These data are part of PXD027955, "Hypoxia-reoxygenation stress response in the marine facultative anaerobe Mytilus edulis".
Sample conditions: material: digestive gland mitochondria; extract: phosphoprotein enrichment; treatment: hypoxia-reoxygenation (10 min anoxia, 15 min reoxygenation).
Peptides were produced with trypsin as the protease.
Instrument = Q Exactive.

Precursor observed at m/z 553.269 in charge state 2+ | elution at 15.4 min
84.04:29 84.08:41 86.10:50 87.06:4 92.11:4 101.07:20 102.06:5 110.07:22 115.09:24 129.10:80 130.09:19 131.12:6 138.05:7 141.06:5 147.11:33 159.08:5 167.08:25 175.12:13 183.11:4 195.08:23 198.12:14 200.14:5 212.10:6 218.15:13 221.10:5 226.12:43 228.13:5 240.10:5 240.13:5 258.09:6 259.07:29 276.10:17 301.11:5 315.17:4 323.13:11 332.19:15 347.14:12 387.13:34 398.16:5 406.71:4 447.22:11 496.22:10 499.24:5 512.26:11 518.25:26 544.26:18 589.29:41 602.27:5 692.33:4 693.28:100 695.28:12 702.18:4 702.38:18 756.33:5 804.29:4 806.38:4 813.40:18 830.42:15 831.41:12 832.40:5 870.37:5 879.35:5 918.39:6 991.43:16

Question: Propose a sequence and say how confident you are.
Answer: QM[Oxidation]QLAADNAK [secure]

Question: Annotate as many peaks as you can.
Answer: y1 = 147.11, y2 = 218.15, y3 = 332.19, y4 = 447.22, y5 = 518.25, y6 = 589.29, y7 = 702.38, b2 = 276.10, y1-H2O = 129.10, y1-NH3 = 130.09, y2-H2O = 200.14, y3-NH3 = 315.17, y8-NH3 = 813.40, y8-H2O 2+ = 406.71, b2-CH4SO = 212.10, b2-H2O = 258.09, b2-NH3 = 259.07, b3-NH3 = 387.13, b4-H2O = 499.24, b7-H2O = 756.33, b8-H2O = 870.37, a1 = 101.07, p-H2O 2+ = 544.26, internal ADN = 301.11, Imm-Q-NH3 = 84.04, Imm-K-NH3 = 84.08, Imm-L/I = 86.10, Imm-N = 87.06